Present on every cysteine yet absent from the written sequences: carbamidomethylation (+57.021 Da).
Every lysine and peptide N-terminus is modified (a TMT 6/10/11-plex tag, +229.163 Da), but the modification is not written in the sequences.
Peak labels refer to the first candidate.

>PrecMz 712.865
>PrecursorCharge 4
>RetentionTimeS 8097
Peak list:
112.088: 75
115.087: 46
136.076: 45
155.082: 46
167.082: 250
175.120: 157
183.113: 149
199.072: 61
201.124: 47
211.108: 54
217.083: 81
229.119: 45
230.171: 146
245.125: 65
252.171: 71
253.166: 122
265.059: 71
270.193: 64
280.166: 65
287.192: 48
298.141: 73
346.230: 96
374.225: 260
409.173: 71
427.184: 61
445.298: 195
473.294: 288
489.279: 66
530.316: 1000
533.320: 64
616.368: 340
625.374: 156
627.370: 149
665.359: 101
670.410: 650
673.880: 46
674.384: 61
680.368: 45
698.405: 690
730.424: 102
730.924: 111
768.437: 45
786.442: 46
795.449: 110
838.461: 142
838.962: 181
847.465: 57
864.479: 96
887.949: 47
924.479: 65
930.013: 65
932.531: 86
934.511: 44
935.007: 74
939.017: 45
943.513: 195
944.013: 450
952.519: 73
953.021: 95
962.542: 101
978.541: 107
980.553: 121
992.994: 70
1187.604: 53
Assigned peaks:
175.120 → y1
489.279 → y4
665.359 → y11(2+)
287.192 → b1
374.225 → b2
473.294 → b3
530.316 → b4
627.370 → b5
698.405 → b6
245.125 → y2-17
768.437 → y7-98
962.542 → y9-98
616.368 → y11-98(2+)
673.880 → y12-98(2+)
730.424 → y13-98(2+)
838.461 → y15-98(2+)
864.479 → b8-98
346.230 → a2
445.298 → a3
670.410 → a6
155.082 → int. GP
183.113 → int. LS-18
199.072 → int. SE-18
201.124 → int. LS
217.083 → int. SE
229.119 → int. LD
265.059 → int. PS[+79.9663]
270.193 → int. LR
112.088 → immonium R-17
230.171 → cleaved tag
674.384 → y12-98(2+) iso1
730.924 → y13-98(2+) iso1
838.962 → y15-98(2+) iso1
Leading candidate: GSVGPAPS[+79.9663]LSELDLRPPS[+79.9663]PINLSR
Confidence in the match: 0.90
Next best: GSVGPAPSLS[+79.9663]ELDLRPPS[+79.9663]PINLSR (0.05)
The peaks do not settle the modification site.
Modifications: phosphorylation on S8 and phosphorylation on S18
Formula: C115[13C]4H201N32[15N]O43P2
Explained intensity: 66%
Backbone bonds with an ion: 9 of 23
Protein match: Proline-rich transmembrane protein 3 (Prrt3, Q6PE13)
Protein positions: 782-805
Observed mass: 2847.431 Da
Residues whose order the peaks leave open: P7-D13, L14-I20, N21-S23

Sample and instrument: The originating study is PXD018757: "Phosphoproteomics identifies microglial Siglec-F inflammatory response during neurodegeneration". The biological source of the sample is Mus musculus. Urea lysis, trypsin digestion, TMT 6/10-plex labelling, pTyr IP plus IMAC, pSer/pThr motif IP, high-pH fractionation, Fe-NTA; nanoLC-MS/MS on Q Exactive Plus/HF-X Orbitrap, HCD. Experimental condition: method: TMT labelled, phosphopeptide enrichment, LC-MS/MS. Proteins were digested with trypsin. Fragmentation | HCD.